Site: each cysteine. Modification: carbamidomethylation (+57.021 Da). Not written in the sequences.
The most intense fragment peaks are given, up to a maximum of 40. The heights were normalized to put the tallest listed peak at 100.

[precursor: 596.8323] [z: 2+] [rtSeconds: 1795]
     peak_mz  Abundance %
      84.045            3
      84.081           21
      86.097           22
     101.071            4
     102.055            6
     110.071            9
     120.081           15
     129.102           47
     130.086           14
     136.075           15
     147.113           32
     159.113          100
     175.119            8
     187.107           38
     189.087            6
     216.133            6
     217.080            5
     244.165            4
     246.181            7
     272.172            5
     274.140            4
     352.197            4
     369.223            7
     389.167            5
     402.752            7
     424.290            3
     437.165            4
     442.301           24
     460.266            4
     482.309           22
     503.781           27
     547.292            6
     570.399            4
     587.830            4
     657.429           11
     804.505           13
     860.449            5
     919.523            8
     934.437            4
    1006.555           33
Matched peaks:
- immonium K-NH3, 84.081
- immonium F, 120.081
- y1-H2O+, 129.102
- y1-NH3+, 130.086
- y1+, 147.113
- a2+, 159.113
- b2+, 187.107
- SK internal, 216.133
- y2+, 246.181
- b3+, 274.140
- b4+, 389.167
- y7++, 402.752
- y4-H2O+, 424.290
- SDFS internal, 437.165
- y4+, 442.301
- y8++, 460.266
- y9++, 503.781
- y5+, 570.399
- parent-H2O++, 587.830
- y6+, 657.429
- y7+, 804.505
- y8+, 919.523
- y9+, 1006.555
Call: SVSDFSKPVVK (99%)
Formula: C54H89N13O17
Theoretical neutral mass: 1191.6499 Da
Mass error: +0.1 ppm
Matched intensity: 76%
Bond coverage: 8 of 10
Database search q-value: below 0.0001
Observed mass: 1191.650 Da

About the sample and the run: This sample is of Nasonia vitripennis origin. The protease here was trypsin. Run on Q Exactive HF.